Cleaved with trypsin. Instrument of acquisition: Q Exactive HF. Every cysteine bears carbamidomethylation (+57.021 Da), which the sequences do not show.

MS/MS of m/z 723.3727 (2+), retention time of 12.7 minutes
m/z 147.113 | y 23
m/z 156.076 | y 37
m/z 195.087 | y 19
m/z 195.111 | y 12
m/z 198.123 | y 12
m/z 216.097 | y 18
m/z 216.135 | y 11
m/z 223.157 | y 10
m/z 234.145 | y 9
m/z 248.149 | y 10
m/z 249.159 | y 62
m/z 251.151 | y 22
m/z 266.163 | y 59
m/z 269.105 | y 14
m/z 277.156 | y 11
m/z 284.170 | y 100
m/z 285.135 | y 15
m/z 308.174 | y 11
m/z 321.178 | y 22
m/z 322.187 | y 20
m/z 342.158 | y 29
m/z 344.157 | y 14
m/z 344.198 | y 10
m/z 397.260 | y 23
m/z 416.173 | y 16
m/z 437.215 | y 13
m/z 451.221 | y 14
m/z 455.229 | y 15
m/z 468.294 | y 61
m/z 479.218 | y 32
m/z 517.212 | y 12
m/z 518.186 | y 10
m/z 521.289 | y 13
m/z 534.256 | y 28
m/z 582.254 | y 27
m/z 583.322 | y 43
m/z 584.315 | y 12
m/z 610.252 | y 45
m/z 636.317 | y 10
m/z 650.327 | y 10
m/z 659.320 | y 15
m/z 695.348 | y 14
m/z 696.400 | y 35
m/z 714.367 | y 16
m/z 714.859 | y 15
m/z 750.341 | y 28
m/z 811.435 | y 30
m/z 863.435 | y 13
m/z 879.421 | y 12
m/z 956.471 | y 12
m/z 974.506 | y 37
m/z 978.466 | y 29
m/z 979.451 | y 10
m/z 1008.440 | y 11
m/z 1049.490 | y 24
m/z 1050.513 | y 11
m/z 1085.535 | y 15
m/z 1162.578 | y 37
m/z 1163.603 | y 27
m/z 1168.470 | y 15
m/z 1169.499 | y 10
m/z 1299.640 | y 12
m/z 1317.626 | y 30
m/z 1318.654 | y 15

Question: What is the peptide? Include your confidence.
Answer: KSQQYDLN[+0.9840]ALHK (confident)

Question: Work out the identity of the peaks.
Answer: 284.170 = y2 | 468.294 = y4 | 266.163 = y2-18 | 583.322 = y5 | 974.506 = y8 | 1162.578 = b10 | 696.400 = y6 | 811.435 = y7 | 1317.626 = y11 | 978.466 = b8 | 750.341 = b6 | 1049.490 = b9 | 397.260 = y3 | 147.113 = y1 | 251.151 = int. LH | 322.187 = int. ALH | 216.097 = int. SQ | 714.367 = prec-18^2 | 659.320 = y11^2 | 455.229 = b4-17 | 714.859 = prec-17^2 | 1085.535 = y9-17 | 344.157 = int. SQQ | 863.435 = b7 | 437.215 = int. N[+0.9840]ALH | 1299.640 = b11 | 956.471 = y8-18 | 198.123 = b2-18 | 216.135 = b2 | 650.327 = b11^2 | 223.157 = int. LH-28 | 344.198 = b3

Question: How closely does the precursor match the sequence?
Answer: The theoretical m/z is 723.3728, which gives an error of -0.1 ppm.

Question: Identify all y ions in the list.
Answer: y1, y2, y3, y4, y5, y6, y7, y8 and y11.

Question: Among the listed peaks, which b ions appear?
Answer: b2, b3, b6, b7, b8, b9, b10 and b11.